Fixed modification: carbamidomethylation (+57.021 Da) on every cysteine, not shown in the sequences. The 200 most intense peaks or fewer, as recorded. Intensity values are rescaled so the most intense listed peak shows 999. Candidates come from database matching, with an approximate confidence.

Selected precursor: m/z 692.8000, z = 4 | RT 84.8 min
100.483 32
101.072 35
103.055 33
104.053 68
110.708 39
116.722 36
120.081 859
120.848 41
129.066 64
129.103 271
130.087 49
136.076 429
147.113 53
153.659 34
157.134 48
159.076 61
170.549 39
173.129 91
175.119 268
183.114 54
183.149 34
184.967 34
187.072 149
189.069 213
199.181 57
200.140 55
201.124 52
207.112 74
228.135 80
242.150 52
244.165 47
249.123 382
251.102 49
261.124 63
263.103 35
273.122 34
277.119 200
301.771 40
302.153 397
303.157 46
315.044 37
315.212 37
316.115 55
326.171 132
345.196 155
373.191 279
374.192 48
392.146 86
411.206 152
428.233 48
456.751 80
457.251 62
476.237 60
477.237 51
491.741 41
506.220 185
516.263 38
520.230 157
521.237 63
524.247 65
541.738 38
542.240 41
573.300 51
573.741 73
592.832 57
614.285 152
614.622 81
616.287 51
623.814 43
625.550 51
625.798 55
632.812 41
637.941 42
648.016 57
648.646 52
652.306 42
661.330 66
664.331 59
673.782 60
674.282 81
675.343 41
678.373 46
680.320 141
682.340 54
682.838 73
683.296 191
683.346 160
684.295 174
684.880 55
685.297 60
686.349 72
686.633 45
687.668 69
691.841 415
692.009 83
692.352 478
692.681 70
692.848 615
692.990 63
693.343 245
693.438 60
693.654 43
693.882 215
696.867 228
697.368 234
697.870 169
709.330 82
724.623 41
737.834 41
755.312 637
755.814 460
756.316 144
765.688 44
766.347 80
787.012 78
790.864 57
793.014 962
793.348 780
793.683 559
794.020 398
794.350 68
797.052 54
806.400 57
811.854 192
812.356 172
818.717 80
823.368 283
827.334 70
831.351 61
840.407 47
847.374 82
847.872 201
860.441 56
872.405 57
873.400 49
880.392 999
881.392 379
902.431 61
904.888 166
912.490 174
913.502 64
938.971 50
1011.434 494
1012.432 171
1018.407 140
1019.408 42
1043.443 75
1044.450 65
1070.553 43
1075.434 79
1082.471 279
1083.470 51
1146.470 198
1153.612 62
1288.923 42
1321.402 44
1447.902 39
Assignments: 175.119 -> y1 +R; 520.230 -> y4 +GQC; 683.296 -> y5 +Y; 1018.407 -> y8 +GYD; 673.782 -> y11^2 +GRN[Deamidated]; 755.312 -> y12^2 +Y; 811.854 -> y13^2 +I; 847.374 -> y14^2 +A; 904.888 -> y15^2 +D; 793.014 -> y20^3; 277.119 -> b2 +FE; 392.146 -> b3 +D; 1075.434 -> b9; 1146.470 -> b10 +A; 573.741 -> b10^2; 1043.443 -> b18^2; 249.123 -> a2; 316.115 -> internal-DAE; 684.295 -> internal-PRDAED; 101.072 -> Q immonium; 120.081 -> F immonium; 136.076 -> Y immonium; 521.237 -> y4+i; 674.282 -> y11^2+i; 685.297 -> internal-PRDAED+i; 755.814 -> y12^2+i; 756.316 -> y12^2+2i; 793.348 -> y20^3+i; 793.683 -> y20^3+2i; 794.020 -> y20^3+3i; 812.356 -> y13^2+i; 1019.408 -> y8+i
Possible sequences:
1) FEDPRDAEDAIYGRN[Deamidated]GYDYGQCR	firm
Elemental formula: C117H166N34O43S; Precursor mass error: +5.1 ppm; Cleavages seen: 11 of 22; From protein: Serine/arginine-rich splicing factor 9 (SRSF9, Q13242); Protein positions: 59-81; Species: Homo sapiens; Precursor neutral mass: 2767.171 Da; Order not shown by the fragments: F1-E2, P4-E8, G13-N15, G16-D18, G20-C22

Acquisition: The analysed material came from Homo sapiens. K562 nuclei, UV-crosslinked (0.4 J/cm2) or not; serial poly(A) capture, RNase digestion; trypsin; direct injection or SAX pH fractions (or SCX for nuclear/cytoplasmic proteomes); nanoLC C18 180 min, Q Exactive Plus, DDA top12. Sample details: strain: K562; material: nuclear fraction; extract: total protein; method: nanoLC-MS/MS Q Exactive Plus, data-dependent. Proteins were proteolysed with trypsin. Method used for fragmentation: HCD.